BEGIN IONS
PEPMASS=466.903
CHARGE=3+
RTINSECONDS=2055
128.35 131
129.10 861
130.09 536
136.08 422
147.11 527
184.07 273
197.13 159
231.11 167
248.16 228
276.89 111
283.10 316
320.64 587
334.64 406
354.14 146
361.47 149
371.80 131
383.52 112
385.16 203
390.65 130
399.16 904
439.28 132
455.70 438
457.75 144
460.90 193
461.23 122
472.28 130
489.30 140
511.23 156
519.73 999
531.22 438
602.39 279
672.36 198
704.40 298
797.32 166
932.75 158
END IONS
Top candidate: [Carbamyl]-SREDHEIQITK (prob. 0.75)
Measured neutral mass: 1397.687 Da
Peak labels: y1-H2O = 129.10, y1-NH3 = 130.09, y1 = 147.11, y2 = 248.16, b5^2+ = 334.64, b6-NH3^2+ = 390.65, b6^2+ = 399.16, b7^2+ = 455.70, precursor-H2O^3+ = 460.90, precursor-NH3^3+ = 461.23, y4-NH3 = 472.28, y4 = 489.30, b8-NH3^2+ = 511.23, b8^2+ = 519.73, b4 = 531.22, y5 = 602.39, b6 = 797.32

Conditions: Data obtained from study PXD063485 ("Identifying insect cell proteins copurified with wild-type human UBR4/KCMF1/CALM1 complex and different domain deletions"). Source species: Trichoplusia ni. Experimental condition: strain: High Five cells; material: purified recombinant human UBR4/KCMF1/CALM1 complex with copurified insect proteins; extract: HisTrap affinity and size-exclusion purification. Digestion of the proteins employed trypsin. MS2 spectra: HCD, acquired on Orbitrap Exploris 480.